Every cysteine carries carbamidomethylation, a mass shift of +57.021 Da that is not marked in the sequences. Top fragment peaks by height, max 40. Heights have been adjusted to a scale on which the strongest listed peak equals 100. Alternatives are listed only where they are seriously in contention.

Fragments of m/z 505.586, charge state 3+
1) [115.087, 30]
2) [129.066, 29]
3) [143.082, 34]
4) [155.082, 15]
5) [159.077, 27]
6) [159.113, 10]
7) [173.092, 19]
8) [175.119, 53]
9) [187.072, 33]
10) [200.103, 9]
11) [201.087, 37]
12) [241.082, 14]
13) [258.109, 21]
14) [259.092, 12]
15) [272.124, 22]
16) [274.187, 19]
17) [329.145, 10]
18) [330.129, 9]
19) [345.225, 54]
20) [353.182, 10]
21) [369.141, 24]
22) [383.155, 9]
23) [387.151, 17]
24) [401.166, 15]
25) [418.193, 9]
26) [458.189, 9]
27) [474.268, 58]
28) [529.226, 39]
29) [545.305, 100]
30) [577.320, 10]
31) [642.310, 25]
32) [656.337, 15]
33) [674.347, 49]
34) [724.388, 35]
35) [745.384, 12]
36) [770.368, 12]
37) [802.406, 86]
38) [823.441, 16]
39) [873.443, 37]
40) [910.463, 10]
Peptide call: AAEEQIAGAEAEAVR (0.99)
PTMs: none; Elemental formula: C62H103N19O25; Cleavages seen: 13 of 14; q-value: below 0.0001; Neutral mass: 1513.736 Da; Order not shown by the fragments: none
Marked peaks:
a2	115.087
internal AG	129.066
b2	143.082
internal AE-CO	173.092
y1	175.119
internal AGA	200.103
internal AE	201.087
internal EE-H2O	241.082
internal EQ	258.109
internal EE	259.092
b3	272.124
y2	274.187
internal AGAE	329.145
internal AEE	330.129
y3	345.225
internal EEQ-H2O	369.141
b4-H2O	383.155
internal EEQ	387.151
b4	401.166
internal AEEQ	458.189
y4	474.268
b5	529.226
y5	545.305
b6	642.310
y6-H2O	656.337
y6	674.347
y7	745.384
b8	770.368
y8	802.406
y9	873.443

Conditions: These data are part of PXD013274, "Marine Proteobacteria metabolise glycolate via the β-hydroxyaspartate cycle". Organism(s): Paracoccus denitrificans PD1222. The study asks how marine Proteobacteria assimilate glyoxylate derived from glycolate, and proposes the β-hydroxyaspartate cycle. The proteome of Paracoccus denitrificans grown on glycolate was compared with growth on succinate, with four replicate cultures per carbon source. Mid-exponential cells in minimal medium with succinate or glycolate; SDS lysis with heat and sonication, TCEP reduction, iodoacetamide alkylation, SP3 cleanup, trypsin digestion, C18 desalting; LC-MS/MS on Q Exactive. Experimental condition: strain: PD1222; material: cells; time: mid-exponential phase; extract: SDS lysate, tryptic peptides (SP3). The proteins underwent trypsin digestion. Instrument of acquisition: Q Exactive.